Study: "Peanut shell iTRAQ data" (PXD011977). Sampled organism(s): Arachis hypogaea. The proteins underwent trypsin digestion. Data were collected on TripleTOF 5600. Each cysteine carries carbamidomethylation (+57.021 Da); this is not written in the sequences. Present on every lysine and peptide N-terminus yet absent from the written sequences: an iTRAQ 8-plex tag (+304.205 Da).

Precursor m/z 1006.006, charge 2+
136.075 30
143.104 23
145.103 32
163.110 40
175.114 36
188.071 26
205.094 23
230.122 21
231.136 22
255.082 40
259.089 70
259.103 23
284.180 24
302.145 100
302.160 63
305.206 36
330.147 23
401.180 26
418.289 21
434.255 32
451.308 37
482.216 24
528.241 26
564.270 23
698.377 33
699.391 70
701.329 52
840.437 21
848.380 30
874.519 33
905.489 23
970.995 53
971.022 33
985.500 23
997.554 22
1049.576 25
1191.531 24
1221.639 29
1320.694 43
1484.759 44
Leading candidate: LNNLDVTM(+15.99)VYPEPW
Match confidence: 60%
Other contenders: none
Annotation: y1 +W 205.094, y2 +P 302.145, y4 +PE 528.241, b1 +L 418.289, b8 1221.639, b9 +V 1320.694, immonium Y 136.075, whole tag 305.206